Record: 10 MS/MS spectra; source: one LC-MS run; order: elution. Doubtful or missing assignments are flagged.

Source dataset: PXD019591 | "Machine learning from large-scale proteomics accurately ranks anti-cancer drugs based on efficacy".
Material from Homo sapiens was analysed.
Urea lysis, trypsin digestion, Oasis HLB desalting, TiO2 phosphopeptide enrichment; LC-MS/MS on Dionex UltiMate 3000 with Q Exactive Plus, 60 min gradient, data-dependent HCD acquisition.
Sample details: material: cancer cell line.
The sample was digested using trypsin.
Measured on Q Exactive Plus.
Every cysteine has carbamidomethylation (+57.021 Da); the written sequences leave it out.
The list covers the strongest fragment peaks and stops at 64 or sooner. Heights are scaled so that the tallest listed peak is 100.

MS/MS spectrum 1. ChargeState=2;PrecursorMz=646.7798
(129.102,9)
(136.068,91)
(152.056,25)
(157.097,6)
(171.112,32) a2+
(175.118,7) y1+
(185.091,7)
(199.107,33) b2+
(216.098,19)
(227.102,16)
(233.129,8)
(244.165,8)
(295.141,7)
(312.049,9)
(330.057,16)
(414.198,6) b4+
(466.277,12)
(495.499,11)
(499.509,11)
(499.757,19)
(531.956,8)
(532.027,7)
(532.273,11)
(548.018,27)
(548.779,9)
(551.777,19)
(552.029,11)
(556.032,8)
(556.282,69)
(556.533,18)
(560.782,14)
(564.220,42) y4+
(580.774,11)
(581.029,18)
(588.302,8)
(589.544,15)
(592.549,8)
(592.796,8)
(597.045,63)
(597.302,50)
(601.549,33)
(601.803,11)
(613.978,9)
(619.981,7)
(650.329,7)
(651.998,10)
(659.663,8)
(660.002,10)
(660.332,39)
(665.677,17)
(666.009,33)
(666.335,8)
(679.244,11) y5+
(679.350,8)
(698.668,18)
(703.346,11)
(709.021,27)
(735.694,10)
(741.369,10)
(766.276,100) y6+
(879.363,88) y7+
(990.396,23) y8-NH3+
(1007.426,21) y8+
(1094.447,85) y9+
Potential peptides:
1. TPSQLSDN(deam)NCR - likely, 70%
2. TPSQLSDNN(deam)CR - unlikely, 25%
Too few site-determining ions to place the modification firmly.

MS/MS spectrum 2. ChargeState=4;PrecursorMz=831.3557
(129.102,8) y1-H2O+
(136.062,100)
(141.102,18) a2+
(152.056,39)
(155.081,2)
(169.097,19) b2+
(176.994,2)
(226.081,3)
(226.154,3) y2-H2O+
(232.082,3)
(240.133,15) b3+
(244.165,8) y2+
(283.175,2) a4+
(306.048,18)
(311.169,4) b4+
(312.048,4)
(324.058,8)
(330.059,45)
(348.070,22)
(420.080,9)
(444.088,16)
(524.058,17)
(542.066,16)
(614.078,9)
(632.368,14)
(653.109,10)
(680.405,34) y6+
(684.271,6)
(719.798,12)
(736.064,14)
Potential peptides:
1. APAAS(ph)EGN(deam)HTDGAEEAAGSCAQAPSHSPPNKPK - unlikely, 30%
2. APAASEGNHTDGAEEAAGSCAQAPSHS(ph)PPNKPK with an M+1 precursor - unlikely, 15%
3. APAAS(ph)EGNHTDGAEEAAGSCAQ(deam)APSHSPPNKPK - unlikely, 5%
4. something else - possible, 50%

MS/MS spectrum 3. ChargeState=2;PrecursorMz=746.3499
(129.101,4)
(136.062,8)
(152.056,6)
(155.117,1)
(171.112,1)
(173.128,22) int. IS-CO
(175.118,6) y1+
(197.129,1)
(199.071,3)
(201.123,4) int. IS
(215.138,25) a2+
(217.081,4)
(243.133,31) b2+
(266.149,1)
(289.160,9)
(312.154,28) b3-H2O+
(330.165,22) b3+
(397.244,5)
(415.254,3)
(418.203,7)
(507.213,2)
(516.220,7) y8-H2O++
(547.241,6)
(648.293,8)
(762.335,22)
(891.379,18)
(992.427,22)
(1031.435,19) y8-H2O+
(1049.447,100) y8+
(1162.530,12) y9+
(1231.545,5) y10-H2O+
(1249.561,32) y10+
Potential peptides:
1. EISIDGDRHT(ph)LR - unlikely, 25%
2. LESGM(ox)QNMSIHTK - unlikely, 10%
3. something else - likely, 65%
Another sequence also explains some of the peaks.

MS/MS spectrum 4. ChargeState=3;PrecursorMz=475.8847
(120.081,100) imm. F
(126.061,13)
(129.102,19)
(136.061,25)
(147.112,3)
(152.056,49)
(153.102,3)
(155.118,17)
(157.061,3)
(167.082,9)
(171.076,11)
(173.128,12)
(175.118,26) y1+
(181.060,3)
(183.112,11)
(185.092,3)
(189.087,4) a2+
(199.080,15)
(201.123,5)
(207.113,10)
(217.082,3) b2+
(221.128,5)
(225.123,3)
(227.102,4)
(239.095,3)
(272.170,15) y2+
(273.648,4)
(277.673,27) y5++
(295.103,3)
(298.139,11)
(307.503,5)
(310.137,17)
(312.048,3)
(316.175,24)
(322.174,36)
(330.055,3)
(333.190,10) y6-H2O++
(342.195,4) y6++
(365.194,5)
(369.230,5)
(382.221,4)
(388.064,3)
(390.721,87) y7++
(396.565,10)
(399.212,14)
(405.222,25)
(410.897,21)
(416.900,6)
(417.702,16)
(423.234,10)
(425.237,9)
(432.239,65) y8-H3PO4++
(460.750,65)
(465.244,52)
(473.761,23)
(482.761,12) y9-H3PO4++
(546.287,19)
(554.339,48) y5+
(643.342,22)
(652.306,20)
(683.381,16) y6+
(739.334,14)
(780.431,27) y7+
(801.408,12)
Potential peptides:
1. ESFTT(ph)PEGPKPR - probable, 95%
2. ESFT(ph)TPEGPKPR - unlikely, 5%
Too few site-determining ions to place the modification firmly.
Theoretical neutral mass: 1424.6337 Da; Stretches of unproven order: E1-S2, F3-T5, G8-K10

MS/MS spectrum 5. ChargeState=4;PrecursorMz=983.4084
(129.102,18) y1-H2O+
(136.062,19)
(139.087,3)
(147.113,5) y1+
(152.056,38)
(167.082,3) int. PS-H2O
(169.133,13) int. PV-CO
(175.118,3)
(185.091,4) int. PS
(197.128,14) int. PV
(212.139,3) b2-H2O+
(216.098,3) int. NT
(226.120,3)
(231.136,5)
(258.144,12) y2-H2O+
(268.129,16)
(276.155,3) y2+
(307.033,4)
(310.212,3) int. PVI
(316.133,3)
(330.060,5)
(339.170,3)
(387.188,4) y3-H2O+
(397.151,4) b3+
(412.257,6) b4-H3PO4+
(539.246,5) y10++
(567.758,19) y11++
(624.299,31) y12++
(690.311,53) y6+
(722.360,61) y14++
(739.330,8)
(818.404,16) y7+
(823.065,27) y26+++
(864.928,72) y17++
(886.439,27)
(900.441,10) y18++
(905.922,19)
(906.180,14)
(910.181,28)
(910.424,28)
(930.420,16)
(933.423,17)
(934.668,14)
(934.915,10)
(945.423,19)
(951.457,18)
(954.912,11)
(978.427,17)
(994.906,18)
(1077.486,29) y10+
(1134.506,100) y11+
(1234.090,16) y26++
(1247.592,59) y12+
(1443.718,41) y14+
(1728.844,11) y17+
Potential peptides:
1. KTS(ph)IKS(ph)HMS(ph)GS(ph)PGPGGSNTAPSTPVIGGSDKPGMEEK - possible, 40%
2. KT(ph)SIKS(ph)HMS(ph)GS(ph)PGPGGSNTAPSTPVIGGSDKPGMEEK - unlikely, 25%
3. KT(ph)SIKS(ph)HMSGS(ph)PGPGGS(ph)NTAPSTPVIGGSDKPGMEEK - unlikely, 5%
4. KT(ph)SIKSHMS(ph)GS(ph)PGPGGS(ph)NTAPSTPVIGGSDKPGMEEK - unlikely, 5%
5. something else - unlikely, 25%
Too few site-determining ions to place the modification firmly.

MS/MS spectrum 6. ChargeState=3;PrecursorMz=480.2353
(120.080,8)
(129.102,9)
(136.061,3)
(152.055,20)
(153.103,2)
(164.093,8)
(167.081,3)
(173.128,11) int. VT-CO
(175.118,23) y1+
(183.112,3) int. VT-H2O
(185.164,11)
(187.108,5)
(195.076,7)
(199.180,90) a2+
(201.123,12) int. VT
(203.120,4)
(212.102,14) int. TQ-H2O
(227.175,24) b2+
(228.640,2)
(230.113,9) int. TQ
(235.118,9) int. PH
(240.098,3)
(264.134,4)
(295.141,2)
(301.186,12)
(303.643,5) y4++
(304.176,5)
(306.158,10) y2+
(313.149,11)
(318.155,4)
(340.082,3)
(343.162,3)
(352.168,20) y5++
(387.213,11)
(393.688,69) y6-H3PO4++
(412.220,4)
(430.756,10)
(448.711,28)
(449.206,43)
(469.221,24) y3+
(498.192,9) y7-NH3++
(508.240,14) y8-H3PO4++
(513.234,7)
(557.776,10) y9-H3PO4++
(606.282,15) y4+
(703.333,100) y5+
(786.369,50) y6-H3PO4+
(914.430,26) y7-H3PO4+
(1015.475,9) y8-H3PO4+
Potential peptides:
1. LIVTQT(ph)PHYMR - confident, 99%
Theoretical neutral mass: 1437.6840 Da; Stretches of unproven order: V3-T6

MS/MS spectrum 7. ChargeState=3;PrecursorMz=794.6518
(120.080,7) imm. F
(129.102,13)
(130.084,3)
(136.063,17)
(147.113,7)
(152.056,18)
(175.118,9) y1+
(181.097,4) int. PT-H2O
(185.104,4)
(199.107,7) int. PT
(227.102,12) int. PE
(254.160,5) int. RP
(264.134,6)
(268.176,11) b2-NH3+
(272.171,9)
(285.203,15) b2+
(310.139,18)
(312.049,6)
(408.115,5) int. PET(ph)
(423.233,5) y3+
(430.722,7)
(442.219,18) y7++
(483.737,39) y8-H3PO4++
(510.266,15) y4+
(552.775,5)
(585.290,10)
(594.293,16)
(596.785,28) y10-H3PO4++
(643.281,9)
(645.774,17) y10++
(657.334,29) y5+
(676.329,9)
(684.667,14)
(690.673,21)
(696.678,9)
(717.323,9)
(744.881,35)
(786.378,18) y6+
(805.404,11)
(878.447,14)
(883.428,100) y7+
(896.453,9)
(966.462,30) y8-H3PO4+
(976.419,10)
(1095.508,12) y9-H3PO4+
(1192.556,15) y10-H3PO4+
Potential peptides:
1. KRPTS(ph)TSSS(ph)PET(ph)PEFSTFR - unlikely, 20%
2. KRPTSTS(ph)SS(ph)PET(ph)PEFSTFR - unlikely, 20%
3. KRPTSTSS(ph)S(ph)PET(ph)PEFSTFR - unlikely, 15%
4. KRPTST(ph)SSS(ph)PET(ph)PEFSTFR - unlikely, 10%
5. something else - unlikely, 35%
Too few site-determining ions to place the modification firmly.

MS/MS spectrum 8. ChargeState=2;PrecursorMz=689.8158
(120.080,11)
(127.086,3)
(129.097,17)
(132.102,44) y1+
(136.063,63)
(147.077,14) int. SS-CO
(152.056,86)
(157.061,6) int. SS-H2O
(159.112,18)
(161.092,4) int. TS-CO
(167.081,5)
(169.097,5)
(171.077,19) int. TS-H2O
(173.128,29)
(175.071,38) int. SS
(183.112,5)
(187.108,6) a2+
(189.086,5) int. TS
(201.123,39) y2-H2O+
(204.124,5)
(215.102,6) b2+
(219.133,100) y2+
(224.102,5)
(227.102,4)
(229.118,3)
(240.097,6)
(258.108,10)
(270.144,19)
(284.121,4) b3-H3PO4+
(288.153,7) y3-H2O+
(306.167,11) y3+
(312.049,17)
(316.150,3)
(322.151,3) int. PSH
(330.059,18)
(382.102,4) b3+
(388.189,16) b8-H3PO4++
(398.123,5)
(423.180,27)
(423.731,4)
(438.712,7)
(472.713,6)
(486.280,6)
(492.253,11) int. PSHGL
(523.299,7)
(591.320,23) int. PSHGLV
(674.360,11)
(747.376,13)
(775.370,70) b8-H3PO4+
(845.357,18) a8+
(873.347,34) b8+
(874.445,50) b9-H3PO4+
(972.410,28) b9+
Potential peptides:
1. VDS(ph)PSHGLVTSSL - confident, 98%
Theoretical neutral mass: 1377.6177 Da; Stretches of unproven order: V1-D2, P4-L8

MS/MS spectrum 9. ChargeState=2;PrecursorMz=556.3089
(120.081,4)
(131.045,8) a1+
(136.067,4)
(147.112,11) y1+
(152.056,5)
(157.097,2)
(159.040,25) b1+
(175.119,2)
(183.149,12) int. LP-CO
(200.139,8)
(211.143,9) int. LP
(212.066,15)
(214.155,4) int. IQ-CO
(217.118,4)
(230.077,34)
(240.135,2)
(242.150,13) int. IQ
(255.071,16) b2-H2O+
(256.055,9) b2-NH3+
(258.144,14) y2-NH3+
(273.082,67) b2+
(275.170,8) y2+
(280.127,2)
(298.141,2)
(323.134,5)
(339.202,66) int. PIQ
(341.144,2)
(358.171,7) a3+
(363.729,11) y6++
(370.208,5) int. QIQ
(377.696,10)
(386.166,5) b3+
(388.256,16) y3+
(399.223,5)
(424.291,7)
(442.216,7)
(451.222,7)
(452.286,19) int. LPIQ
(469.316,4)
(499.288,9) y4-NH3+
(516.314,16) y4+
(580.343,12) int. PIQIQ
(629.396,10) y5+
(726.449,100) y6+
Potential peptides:
1. (carb)-DNLPIQIQK - probable, 85%
2. something else - unlikely, 15%
Theoretical neutral mass: 1110.6033 Da; Stretches of unproven order: none

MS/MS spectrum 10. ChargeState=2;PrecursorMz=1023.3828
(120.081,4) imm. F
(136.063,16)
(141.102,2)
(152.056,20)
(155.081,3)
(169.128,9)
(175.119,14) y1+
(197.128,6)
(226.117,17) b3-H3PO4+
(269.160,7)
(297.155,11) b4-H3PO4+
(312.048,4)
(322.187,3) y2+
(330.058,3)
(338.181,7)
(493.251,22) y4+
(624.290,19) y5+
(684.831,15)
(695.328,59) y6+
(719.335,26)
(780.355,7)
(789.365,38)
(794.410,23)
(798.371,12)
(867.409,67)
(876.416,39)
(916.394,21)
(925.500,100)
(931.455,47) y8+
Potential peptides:
1. VGS(ph)ASS(ph)EGS(ph)IHVAMGNFR - possible, 40%
2. VGS(ph)AS(ph)S(ph)EGSIHVAMGNFR - unlikely, 25%
3. VGS(ph)AS(ph)SEGS(ph)IHVAMGNFR - unlikely, 20%
4. VGSAS(ph)S(ph)EGS(ph)IHVAMGNFR - unlikely, 15%
Too few site-determining ions to place the modification firmly.